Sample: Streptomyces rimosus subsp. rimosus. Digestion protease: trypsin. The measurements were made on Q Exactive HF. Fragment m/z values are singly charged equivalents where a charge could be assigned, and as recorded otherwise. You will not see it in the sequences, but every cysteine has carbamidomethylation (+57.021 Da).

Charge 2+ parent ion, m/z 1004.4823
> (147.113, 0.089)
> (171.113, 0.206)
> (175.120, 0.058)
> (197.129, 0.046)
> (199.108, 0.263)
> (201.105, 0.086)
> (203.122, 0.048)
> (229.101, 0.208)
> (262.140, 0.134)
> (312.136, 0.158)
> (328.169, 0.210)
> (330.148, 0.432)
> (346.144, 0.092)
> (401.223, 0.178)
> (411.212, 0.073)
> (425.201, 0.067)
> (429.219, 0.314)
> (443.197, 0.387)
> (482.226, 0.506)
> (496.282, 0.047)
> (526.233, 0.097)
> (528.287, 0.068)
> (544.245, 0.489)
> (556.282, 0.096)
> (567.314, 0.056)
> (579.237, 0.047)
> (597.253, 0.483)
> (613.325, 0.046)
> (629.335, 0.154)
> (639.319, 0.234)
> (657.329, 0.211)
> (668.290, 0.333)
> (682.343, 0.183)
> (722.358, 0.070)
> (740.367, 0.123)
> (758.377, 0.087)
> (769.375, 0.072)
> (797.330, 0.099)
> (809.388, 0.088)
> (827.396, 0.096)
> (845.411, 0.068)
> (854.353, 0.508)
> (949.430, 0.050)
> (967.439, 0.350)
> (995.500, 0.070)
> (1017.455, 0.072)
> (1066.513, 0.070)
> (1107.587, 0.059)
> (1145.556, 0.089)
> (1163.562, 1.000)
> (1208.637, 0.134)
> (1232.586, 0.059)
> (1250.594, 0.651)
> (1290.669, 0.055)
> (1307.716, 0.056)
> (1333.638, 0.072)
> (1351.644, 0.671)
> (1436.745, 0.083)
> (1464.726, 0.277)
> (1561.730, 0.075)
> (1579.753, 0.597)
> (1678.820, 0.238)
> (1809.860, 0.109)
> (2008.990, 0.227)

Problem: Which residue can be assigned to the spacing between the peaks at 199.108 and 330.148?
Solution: The interval measures 131.040 and matches methionine (M), residue mass 131.040.

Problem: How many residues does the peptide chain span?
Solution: It contains 19 residues.

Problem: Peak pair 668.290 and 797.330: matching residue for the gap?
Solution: The gap is 129.040, which matches glutamate (E), residue mass 129.043.

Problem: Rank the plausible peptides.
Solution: {"TPMVDLTSPVLGEAN[+0.9840]GYDK": "99%"}

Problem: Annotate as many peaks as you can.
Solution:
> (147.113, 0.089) y1
> (171.113, 0.206) a2
> (175.120, 0.058) ?
> (197.129, 0.046) internal-PV
> (199.108, 0.263) b2
> (201.105, 0.086) internal-PM-CO
> (203.122, 0.048) ?
> (229.101, 0.208) internal-PM
> (262.140, 0.134) y2
> (312.136, 0.158) b3-H2O
> (328.169, 0.210) internal-PMV
> (330.148, 0.432) b3
> (346.144, 0.092) internal-MVD
> (401.223, 0.178) a4
> (411.212, 0.073) ?
> (425.201, 0.067) y3
> (429.219, 0.314) b4
> (443.197, 0.387) internal-PMVD
> (482.226, 0.506) y4
> (496.282, 0.047) ?
> (526.233, 0.097) b5-H2O
> (528.287, 0.068) ?
> (544.245, 0.489) b5
> (556.282, 0.096) internal-PMVDL
> (567.314, 0.056) internal-PVLGEA
> (579.237, 0.047) y5-H2O
> (597.253, 0.483) y5
> (613.325, 0.046) ?
> (629.335, 0.154) a6
> (639.319, 0.234) b6-H2O
> (657.329, 0.211) b6
> (668.290, 0.333) y6
> (682.343, 0.183) ?
> (722.358, 0.070) ?
> (740.367, 0.123) b7-H2O
> (758.377, 0.087) b7
> (769.375, 0.072) ?
> (797.330, 0.099) y7
> (809.388, 0.088) ?
> (827.396, 0.096) b8-H2O
> (845.411, 0.068) b8
> (854.353, 0.508) y8
> (949.430, 0.050) y9-H2O
> (967.439, 0.350) y9
> (995.500, 0.070) ?
> (1017.455, 0.072) ?
> (1066.513, 0.070) y10
> (1107.587, 0.059) ?
> (1145.556, 0.089) y11-H2O
> (1163.562, 1.000) y11
> (1208.637, 0.134) ?
> (1232.586, 0.059) y12-H2O
> (1250.594, 0.651) y12
> (1290.669, 0.055) ?
> (1307.716, 0.056) ?
> (1333.638, 0.072) y13-H2O
> (1351.644, 0.671) y13
> (1436.745, 0.083) ?
> (1464.726, 0.277) y14
> (1561.730, 0.075) y15-H2O
> (1579.753, 0.597) y15
> (1678.820, 0.238) y16
> (1809.860, 0.109) y17
> (2008.990, 0.227) ?

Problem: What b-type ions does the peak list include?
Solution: b2, b3, b4, b5, b6, b7 and b8.

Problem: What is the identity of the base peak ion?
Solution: At m/z 1163.562: y11, corresponding to the last 11 residues (PVLGEANGYDK), charge 1+.